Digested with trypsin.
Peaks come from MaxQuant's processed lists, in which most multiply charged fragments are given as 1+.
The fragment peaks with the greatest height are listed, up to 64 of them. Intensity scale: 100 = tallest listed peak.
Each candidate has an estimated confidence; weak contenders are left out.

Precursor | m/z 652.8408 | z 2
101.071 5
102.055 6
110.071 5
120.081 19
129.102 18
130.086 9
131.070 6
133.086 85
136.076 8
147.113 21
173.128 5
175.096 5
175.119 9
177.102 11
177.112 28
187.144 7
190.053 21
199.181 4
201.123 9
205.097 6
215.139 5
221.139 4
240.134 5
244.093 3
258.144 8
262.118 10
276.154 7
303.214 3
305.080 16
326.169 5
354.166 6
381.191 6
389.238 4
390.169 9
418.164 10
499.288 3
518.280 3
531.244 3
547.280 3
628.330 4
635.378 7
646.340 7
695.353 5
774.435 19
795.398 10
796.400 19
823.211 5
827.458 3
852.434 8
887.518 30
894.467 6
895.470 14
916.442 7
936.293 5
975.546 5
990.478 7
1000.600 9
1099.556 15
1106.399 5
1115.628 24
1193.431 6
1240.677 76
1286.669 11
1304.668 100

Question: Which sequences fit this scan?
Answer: (ac)-M(ox)DILKQELEK
Posterior probability: 99%

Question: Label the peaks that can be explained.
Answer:
* 147.113 = y1
* 276.154 = y2
* 389.238 = y3
* 518.280 = y4
* 646.340 = y5
* 774.435 = y6
* 887.518 = y7
* 1000.600 = y8
* 1115.628 = y9
* 190.053 = b1
* 305.080 = b2
* 418.164 = b3
* 531.244 = b4
* 916.442 = b7
* 129.102 = y1-H2O
* 130.086 = y1-NH3
* 258.144 = y2-H2O
* 628.330 = y5-H2O
* 354.166 = b3-CH4SO
* 390.169 = a3
* 1304.668 = prec
* 499.288 = internal LKQE
* 101.071 = imm(Q)
* 102.055 = imm(E)

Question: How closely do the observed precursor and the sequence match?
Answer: Calculated m/z: 652.8420; error: -1.8 ppm.

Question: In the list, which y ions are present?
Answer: y1, y2, y3, y4, y5, y6, y7, y8 and y9.

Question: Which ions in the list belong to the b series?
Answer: b1, b2, b3, b4 and b7.